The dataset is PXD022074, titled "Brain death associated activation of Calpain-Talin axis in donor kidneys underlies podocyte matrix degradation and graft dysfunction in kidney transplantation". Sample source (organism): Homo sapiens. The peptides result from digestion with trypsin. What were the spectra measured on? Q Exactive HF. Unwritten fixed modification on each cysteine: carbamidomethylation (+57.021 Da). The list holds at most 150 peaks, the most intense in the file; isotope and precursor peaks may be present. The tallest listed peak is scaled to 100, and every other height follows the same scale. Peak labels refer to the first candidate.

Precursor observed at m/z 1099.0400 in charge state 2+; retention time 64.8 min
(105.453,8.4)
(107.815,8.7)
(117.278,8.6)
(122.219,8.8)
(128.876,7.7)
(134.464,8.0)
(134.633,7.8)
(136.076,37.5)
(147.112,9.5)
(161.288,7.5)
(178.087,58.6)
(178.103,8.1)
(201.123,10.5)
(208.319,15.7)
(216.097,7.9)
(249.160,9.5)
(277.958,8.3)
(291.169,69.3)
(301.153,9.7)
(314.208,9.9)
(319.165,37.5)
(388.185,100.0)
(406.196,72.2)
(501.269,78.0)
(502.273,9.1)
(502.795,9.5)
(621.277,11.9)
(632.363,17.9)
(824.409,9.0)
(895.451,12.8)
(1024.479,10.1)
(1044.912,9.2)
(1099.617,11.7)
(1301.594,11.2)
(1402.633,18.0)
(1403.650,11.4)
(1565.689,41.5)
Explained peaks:
147.112 → y1
824.409 → y7
895.451 → y8
1024.479 → y9
1301.594 → y11
1402.633 → y12
1565.689 → y13
319.165 → b2
406.196 → b3
632.363 → b5
621.277 → y5-H2O
301.153 → b2-H2O
388.185 → b3-H2O
501.269 → b4-H2O
178.087 → a1
291.169 → a2
201.123 → internal IS
216.097 → internal TN
314.208 → internal ISL
136.076 → imm(Y)
502.273 → b4-H2O M+1
Likeliest peptide: [+42.0106]-YISLIYTNYEAGKDDYVK, probability 0.85
Calculated monoisotopic mass: 2196.0627 Da; Matched intensity: 81%; Backbone bonds with an ion: 9 of 17; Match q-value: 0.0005; Protein match: Glutathione S-transferase P (GSTP1, P09211); Protein's organism: Homo sapiens; Residues the ladder does not order: Y1-I2, N8-Y9, G12-V17